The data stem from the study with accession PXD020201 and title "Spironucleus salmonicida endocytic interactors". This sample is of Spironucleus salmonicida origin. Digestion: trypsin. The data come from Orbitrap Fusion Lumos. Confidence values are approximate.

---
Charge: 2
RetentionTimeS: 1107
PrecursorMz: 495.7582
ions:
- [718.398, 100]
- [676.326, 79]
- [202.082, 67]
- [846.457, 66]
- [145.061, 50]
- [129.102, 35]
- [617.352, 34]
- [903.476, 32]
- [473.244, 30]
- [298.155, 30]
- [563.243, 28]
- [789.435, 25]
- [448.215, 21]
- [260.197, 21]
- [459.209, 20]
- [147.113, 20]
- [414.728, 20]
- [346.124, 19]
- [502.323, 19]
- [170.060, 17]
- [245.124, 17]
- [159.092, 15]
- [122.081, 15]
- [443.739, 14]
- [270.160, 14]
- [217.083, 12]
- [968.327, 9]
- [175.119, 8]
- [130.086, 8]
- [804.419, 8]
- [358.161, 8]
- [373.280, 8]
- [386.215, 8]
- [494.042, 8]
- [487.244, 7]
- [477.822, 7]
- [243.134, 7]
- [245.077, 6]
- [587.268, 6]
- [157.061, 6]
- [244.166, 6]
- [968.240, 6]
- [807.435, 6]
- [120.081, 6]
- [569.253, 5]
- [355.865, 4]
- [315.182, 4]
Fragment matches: 147.11 y1; 260.20 y2; 373.28 y3; 502.32 y4; 617.35 y5; 718.40 y6; 789.44 y7; 846.46 y8; 903.48 y9; 145.06 b2; 202.08 b3; 129.10 y1-H2O; 130.09 y1-NH3; 386.22 y7-H2O++; 414.73 y8-H2O++; 487.24 precursor-NH3++; 217.08 int. TD; 243.13 int. EI; 245.08 int. DE; 346.12 int. TDE; 358.16 int. DEI; 459.21 int. TDEI
Putative IDs:
- SGGATDEIIK | 99%
Modified residues: none
Calculated mass: 989.5029 Da
Explained intensity: 62%
Bonds covered: 9 of 9
Protein: Lyso-PAF acetyltransferase / Lysophosphatidylcholine acyltransferase (SS50377_13829, V6LPR8)
Taxon: Spironucleus salmonicida
Neutral mass: 989.502 Da